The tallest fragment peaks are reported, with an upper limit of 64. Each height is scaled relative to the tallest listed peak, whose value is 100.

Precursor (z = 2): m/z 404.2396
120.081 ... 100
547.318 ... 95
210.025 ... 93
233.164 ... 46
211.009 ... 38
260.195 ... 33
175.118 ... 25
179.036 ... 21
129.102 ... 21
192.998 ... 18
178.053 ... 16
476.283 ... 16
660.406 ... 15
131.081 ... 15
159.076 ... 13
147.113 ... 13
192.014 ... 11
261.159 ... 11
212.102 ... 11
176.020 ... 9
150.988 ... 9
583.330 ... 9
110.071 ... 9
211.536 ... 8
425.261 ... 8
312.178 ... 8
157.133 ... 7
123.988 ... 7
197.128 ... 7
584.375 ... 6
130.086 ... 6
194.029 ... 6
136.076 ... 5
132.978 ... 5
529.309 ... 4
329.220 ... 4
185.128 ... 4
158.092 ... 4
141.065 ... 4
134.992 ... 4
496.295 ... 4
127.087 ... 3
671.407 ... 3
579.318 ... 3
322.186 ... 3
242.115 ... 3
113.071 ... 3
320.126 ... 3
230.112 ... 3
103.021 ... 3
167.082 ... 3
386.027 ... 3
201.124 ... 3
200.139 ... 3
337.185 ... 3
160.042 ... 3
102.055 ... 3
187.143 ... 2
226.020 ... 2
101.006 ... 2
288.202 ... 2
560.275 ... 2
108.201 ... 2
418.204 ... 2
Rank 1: FIKSANK
Confidence in the match: 90%
Runners-up: FLASTLR (5%)
The fragments do not clearly separate these candidates.
Modified residues: none | Error: -0.5 ppm | Matched intensity: 41% | Bonds covered: 5 of 6 | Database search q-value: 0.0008 | From protein: N-acetyllactosaminide alpha-1,3-galactosyltransferase-like 1 (Ggta1l1, G3V9Q9) | Position in protein: 108-114 | Protein's organism: Rattus norvegicus | Observed mass: 806.465 Da | Order not fixed by the main ion series: K3-S4
Peaks accounted for for the leading candidate:
| m/z | ion |
|---|---|
| 147.113 | y1 |
| 660.406 | y6 |
| 261.159 | b2 |
| 476.283 | b4 |
| 547.318 | b5 |
| 129.102 | y1-H2O |
| 130.086 | y1-NH3 |
| 529.309 | b5-H2O |
| 322.186 | b6-H2O++ |
| 233.164 | a2 |
| 329.220 | int(IKS) |
| 120.081 | immonium F |

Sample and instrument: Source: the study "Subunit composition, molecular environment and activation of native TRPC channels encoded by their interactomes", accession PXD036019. The study covers Mus musculus and Rattus norvegicus. The sample: material: brain plasma membrane-enriched fraction; genotype: TRPC1 knockout; treatment: affinity purification with anti-TRPC1 antibodies (1A+1B); extract: solubilised in ComplexioLyte CL-91. enzyme=trypsin.